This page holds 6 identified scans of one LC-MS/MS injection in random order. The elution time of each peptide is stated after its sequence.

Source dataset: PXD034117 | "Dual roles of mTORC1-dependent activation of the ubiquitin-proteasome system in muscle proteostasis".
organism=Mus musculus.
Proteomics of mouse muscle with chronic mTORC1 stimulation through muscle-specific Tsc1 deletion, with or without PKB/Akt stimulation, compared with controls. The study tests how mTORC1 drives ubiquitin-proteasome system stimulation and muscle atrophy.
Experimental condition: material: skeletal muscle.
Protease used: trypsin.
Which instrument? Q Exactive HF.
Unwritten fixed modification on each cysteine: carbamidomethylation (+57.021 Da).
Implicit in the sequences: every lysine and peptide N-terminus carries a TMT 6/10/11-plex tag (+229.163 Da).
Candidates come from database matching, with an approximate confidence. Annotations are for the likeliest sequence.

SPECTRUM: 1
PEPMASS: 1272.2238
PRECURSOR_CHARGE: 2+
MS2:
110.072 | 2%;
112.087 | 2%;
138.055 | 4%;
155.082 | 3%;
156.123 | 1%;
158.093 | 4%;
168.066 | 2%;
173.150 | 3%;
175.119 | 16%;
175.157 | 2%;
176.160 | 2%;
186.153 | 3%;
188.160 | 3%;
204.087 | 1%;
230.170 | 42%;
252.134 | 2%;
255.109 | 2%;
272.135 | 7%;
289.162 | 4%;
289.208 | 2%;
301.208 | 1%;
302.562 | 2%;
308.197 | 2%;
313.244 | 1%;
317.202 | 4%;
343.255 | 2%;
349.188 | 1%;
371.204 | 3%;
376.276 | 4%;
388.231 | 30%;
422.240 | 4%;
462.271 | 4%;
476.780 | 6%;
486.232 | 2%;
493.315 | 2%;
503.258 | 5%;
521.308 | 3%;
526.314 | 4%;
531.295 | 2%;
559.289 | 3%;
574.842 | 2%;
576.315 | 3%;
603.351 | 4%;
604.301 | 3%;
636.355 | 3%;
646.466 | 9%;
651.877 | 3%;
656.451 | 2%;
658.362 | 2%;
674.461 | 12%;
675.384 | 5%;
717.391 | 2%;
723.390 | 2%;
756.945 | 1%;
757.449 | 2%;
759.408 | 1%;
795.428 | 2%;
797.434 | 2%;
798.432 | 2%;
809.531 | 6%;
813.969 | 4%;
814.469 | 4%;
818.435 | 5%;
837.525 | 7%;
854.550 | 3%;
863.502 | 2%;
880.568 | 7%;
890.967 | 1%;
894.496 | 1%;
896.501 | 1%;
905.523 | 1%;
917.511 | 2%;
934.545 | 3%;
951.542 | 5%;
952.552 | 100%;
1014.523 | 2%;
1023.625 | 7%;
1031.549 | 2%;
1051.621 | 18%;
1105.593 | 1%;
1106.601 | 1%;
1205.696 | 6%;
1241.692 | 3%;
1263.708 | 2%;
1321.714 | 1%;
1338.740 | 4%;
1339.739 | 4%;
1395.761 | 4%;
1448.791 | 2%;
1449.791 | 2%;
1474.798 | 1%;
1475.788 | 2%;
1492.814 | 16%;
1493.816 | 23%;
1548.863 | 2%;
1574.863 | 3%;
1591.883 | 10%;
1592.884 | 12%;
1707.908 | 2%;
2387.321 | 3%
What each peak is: 175.119 [y1 +R], 289.162 [y2 +N], 388.231 [y3 +V], 503.258 [y4 +D], 604.301 [y5 +T], 717.391 [y6 +I], 818.435 [y7 +T], 917.511 [y8 +V], 1031.549 [y9 +N], 1241.692 [y11 +PL], 1338.740 [y12 +P], 1395.761 [y13 +G], 1492.814 [y14 +P], 1591.883 [y15 +V], 317.202 [b1 +S], 674.461 [b2 +K], 837.525 [b3 +Y], 952.552 [b4 +D], 1051.621 [b5 +V], 1205.696 [b7 +PG], 756.945 [b10(2+) +PPL], 813.969 [b11(2+) +N], 863.502 [b12(2+) +V], 158.093 [y1-17], 272.135 [y2-17], 371.204 [y3-17], 486.232 [y4-17], 1014.523 [y9-17], 1321.714 [y12-17], 1474.798 [y14-18], 1475.788 [y14-17], 1574.863 [y15-17], 656.451 [b2-18], 934.545 [b4-18], 289.208 [a1], 646.466 [a2], 809.531 [a3], 1023.625 [a5], 1263.708 [precursor-17(2+)], 155.082 [int. PG], 252.134 [int. PGP], 308.197 [int. PPL], 349.188 [int. PGPP], 422.240 [int. PPLN], 462.271 [int. PGPPL], 521.308 [int. PPLNV], 576.315 [int. PGPPLN], 636.355 [int. KYD], 112.087 [imm(R-17)], 230.170 [tag ion], 757.449 [b10(2+)+i], 814.469 [b11(2+)+i], 1339.739 [y12+i], 1493.816 [y14+i], 1592.884 [y15+i]
Peptide: SKYDVPGPPLNVTITDVNR, 0.99
RT (min): 65.2

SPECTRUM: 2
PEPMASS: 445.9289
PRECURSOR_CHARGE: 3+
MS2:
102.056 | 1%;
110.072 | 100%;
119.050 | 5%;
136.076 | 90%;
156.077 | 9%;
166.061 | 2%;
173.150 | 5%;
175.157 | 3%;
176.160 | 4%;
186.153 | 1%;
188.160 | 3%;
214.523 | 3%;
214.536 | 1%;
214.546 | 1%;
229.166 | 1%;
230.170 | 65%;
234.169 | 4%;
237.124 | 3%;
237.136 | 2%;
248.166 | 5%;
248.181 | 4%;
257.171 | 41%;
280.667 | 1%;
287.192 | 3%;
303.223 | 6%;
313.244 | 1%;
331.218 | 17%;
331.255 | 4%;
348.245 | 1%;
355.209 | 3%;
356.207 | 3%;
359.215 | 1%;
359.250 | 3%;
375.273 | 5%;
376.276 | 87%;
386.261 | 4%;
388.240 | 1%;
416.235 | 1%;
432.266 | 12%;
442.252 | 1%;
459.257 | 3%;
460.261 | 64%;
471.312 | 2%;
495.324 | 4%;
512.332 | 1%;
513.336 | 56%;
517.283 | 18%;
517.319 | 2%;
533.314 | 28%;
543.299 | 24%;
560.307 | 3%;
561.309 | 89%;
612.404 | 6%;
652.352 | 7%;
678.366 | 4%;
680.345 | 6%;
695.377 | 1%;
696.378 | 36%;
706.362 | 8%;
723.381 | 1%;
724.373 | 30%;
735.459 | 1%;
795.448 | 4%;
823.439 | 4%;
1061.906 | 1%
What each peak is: 376.276 [y1 +K], 513.336 [y2 +H], 257.171 [y2(2+)], 612.404 [y3 +V], 388.240 [y4(2+) +Y], 331.218 [b1 +T], 460.261 [b2 +E], 561.309 [b3 +T], 724.373 [b4 +Y], 823.439 [b5 +V], 359.250 [y1-17], 495.324 [y2-18], 442.252 [b2-18], 543.299 [b3-18], 706.362 [b4-18], 303.223 [a1], 432.266 [a2], 533.314 [a3], 696.378 [a4], 795.448 [a5], 237.136 [int. VH], 102.056 [imm(E)], 110.072 [imm(H)], 136.076 [imm(Y)], 230.170 [tag ion]
Peptide: TETYVHK, 0.99
RT (min): 24.6

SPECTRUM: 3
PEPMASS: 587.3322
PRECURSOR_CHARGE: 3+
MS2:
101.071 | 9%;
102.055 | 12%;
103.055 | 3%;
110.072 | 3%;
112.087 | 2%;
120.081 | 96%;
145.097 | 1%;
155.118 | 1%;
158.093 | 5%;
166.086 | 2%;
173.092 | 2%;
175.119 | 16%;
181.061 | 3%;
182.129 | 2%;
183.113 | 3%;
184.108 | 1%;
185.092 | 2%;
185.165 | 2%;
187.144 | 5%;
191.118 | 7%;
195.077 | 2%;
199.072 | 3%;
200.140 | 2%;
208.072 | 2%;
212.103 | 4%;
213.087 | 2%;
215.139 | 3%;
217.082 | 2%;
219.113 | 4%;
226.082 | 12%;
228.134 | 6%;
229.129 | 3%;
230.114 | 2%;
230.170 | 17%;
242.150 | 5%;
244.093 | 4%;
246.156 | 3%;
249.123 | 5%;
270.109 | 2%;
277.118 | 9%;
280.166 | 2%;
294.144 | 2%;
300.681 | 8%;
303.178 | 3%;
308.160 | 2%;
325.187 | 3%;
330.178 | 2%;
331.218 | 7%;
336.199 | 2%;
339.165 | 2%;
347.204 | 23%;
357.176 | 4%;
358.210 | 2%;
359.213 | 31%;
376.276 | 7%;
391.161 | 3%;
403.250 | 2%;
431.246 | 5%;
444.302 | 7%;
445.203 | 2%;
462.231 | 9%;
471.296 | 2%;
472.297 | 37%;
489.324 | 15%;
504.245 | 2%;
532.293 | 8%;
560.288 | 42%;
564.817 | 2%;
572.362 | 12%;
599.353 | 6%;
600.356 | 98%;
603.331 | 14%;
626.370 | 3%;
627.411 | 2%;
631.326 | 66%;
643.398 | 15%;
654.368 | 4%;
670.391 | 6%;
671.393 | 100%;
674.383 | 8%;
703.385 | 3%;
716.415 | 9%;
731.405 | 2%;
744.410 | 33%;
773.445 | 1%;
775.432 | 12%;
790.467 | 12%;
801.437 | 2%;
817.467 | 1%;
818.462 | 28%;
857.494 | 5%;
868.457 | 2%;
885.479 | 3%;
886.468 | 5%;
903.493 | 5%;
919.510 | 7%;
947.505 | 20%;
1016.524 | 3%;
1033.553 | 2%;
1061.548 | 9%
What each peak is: 175.119 [y1 +R], 246.156 [y2 +A], 347.204 [y3 +T], 462.231 [y4 +D], 674.383 [y6 +LV], 775.432 [y7 +T], 903.493 [y8 +Q], 431.246 [b3 +GGS], 560.288 [b4 +E], 631.326 [b5 +A], 744.410 [b6 +L], 857.494 [b7 +L], 158.093 [y1-17], 229.129 [y2-17], 330.178 [y3-17], 445.203 [y4-17], 885.479 [y8-18], 886.468 [y8-17], 403.250 [a3], 532.293 [a4], 603.331 [a5], 716.415 [a6], 101.071 [imm(Q)], 102.055 [imm(E)], 112.087 [imm(R-17)], 230.170 [tag ion]
Peptide: GGSEALLQTLVDTAR, 0.99
RT (min): 80.4

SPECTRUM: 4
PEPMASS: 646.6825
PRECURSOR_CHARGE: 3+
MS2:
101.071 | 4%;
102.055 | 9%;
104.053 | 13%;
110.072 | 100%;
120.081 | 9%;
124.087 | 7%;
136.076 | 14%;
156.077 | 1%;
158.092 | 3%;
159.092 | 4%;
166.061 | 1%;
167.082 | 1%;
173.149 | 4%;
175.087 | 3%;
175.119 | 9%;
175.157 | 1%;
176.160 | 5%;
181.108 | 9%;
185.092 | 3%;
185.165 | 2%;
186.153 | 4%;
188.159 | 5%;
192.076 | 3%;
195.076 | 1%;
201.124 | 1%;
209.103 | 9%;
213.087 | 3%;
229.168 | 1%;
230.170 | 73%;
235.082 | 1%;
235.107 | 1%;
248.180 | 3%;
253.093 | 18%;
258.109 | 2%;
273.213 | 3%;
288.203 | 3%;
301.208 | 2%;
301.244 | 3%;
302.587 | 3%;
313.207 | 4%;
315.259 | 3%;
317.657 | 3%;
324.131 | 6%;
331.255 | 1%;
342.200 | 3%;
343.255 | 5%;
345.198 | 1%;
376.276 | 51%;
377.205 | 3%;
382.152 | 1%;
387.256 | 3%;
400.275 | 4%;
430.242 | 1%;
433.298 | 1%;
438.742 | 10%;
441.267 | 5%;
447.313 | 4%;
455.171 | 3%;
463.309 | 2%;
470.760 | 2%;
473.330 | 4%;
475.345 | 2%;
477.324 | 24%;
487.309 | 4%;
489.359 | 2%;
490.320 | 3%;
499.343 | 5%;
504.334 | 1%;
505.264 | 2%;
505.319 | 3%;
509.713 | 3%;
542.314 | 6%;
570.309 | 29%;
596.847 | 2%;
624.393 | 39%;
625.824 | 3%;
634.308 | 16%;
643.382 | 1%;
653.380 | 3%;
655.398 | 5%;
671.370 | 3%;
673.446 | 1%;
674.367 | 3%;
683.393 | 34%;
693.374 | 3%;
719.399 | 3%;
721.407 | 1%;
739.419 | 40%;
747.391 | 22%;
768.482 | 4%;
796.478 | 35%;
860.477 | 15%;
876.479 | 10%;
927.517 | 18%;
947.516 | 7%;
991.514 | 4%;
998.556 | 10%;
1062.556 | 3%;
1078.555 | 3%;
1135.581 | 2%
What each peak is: 376.276 [y1 +K], 477.324 [y2 +T], 624.393 [y3 +F], 739.419 [y4 +D], 876.479 [y5 +H], 438.742 [y5(2+)], 947.516 [y6 +A], 1078.555 [y7 +M], 377.205 [b1 +M[Oxidation]], 505.264 [b2 +Q], 634.308 [b3 +E], 747.391 [b4 +L], 860.477 [b5 +L], 991.514 [b6 +M], 1062.556 [b7 +A], 721.407 [y4-18], 441.267 [b2-64], 570.309 [b3-64], 683.393 [b4-64], 796.478 [b5-64], 927.517 [b6-64], 998.556 [b7-64], 719.399 [a4], 181.108 [int. AH-28], 209.103 [int. AH], 253.093 [int. HD], 258.109 [int. QE], 324.131 [int. AHD], 455.171 [int. MAHD], 101.071 [imm(Q)], 102.055 [imm(E)], 104.053 [imm(M)], 110.072 [imm(H)], 120.081 [imm(F)], 230.170 [tag ion]
Peptide: M[Oxidation]QELLMAHDFTK, 0.99
RT (min): 58.8

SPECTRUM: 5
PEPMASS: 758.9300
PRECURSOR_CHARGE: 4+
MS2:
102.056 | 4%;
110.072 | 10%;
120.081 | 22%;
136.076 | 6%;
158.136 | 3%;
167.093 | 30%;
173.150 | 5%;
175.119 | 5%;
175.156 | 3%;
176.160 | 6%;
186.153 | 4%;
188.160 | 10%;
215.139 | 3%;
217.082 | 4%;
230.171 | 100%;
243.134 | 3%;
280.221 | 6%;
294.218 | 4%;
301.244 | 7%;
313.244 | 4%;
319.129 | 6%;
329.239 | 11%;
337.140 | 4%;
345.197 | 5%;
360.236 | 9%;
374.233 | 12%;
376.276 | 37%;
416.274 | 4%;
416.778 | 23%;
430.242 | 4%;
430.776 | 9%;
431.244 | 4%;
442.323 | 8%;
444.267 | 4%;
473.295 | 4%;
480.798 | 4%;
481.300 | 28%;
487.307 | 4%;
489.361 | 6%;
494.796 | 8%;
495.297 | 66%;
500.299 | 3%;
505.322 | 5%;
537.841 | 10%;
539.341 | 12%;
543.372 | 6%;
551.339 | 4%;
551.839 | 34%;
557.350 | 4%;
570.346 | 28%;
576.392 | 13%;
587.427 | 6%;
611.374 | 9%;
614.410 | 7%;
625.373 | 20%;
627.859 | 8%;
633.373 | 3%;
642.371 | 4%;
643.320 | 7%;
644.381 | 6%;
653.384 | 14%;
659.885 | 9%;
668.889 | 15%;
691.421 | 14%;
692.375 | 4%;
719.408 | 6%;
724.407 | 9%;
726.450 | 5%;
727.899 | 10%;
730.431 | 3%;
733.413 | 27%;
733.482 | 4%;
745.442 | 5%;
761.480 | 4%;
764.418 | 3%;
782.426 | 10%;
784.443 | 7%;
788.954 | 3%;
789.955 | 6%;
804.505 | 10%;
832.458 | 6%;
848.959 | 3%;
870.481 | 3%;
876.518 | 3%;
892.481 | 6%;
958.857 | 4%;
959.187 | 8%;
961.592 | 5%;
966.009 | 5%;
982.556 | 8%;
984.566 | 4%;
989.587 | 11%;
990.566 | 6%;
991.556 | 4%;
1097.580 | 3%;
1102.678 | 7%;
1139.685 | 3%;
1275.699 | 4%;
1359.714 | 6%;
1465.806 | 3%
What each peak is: 376.276 [y1 +K], 539.341 [y2 +Y], 653.384 [y3 +N], 782.426 [y4 +E], 1139.685 [y5 +K], 570.346 [y5(2+)], 627.859 [y6(2+) +D], 692.375 [y7(2+) +E], 727.899 [y8(2+) +A], 784.443 [y9(2+) +L], 848.959 [y10(2+) +E], 892.481 [y11(2+) +S], 966.009 [y12(2+) +F], 587.427 [b1 +K], 294.218 [b1(2+)], 374.233 [b2(2+) +C], 430.776 [b3(2+) +L], 989.587 [b4 +E], 495.297 [b4(2+)], 1102.678 [b5 +L], 551.839 [b5(2+)], 625.373 [b6(2+) +F], 668.889 [b7(2+) +S], 1465.806 [b8 +E], 733.413 [b8(2+)], 789.955 [b9(2+) +L], 764.418 [y4-18], 730.431 [b2-17], 659.885 [b7-18(2+)], 724.407 [b8-18(2+)], 961.592 [a4], 215.139 [int. LE-28], 217.082 [int. SE], 243.134 [int. LE], 473.295 [int. DK], 487.307 [int. KE], 102.056 [imm(E)], 120.081 [imm(F)], 136.076 [imm(Y)], 230.171 [tag ion]
Peptide: KCLELFSELAEDKENYK, 0.99
RT (min): 72.3

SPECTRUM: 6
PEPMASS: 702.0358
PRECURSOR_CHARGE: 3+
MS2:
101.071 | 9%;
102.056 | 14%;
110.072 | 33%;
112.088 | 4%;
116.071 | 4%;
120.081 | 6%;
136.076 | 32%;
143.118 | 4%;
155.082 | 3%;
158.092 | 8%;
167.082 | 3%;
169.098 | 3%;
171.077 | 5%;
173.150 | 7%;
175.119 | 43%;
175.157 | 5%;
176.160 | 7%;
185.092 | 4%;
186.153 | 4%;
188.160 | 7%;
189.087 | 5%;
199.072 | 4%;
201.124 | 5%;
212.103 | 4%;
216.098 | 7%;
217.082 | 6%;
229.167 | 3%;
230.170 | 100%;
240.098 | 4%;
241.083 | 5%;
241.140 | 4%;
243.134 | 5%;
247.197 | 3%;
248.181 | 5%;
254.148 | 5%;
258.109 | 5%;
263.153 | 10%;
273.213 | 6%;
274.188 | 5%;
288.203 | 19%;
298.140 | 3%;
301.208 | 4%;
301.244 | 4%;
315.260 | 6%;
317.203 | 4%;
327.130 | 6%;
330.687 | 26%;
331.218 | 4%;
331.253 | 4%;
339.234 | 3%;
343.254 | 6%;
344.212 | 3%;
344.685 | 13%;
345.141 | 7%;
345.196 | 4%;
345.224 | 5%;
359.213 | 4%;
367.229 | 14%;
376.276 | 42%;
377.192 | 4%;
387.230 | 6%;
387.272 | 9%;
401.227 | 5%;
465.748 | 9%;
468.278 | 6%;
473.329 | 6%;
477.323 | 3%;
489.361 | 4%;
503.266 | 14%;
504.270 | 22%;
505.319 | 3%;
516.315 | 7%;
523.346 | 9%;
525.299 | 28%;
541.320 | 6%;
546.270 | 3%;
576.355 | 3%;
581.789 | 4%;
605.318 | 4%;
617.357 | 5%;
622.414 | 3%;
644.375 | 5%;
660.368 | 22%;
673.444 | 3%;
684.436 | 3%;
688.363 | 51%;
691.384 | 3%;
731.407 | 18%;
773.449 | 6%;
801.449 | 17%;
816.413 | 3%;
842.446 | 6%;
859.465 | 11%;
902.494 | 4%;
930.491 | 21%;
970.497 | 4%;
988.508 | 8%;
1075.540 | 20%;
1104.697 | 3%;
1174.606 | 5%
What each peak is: 175.119 [y1 +R], 274.188 [y2 +V], 387.272 [y3 +L], 516.315 [y4 +E], 644.375 [y5 +Q], 731.407 [y6 +S], 859.465 [y7 +Q], 988.508 [y8 +E], 1075.540 [y9 +S], 1174.606 [y10 +V], 367.229 [b1 +H], 468.278 [b2 +T], 525.299 [b3 +G], 263.153 [b3(2+)], 688.363 [b4 +Y], 344.685 [b4(2+)], 801.449 [b5 +L], 401.227 [b5(2+)], 930.491 [b6 +E], 465.748 [b6(2+)], 158.092 [y1-17], 842.446 [y7-17], 970.497 [y8-18], 254.148 [b3-18(2+)], 339.234 [a1], 660.368 [a4], 773.449 [a5], 902.494 [a6], 189.087 [int. SE-28], 199.072 [int. SE-18], 216.098 [int. QS], 217.082 [int. SE], 240.098 [int. EQ-18], 243.134 [int. LE], 258.109 [int. EQ], 327.130 [int. SEQ-18], 345.141 [int. SEQ], 101.071 [imm(Q)], 102.056 [imm(E)], 110.072 [imm(H)], 112.088 [imm(R-17)], 136.076 [imm(Y)], 230.170 [tag ion]
Peptide: HTGYLEVSEQSQELVR, 0.99
RT (min): 46.7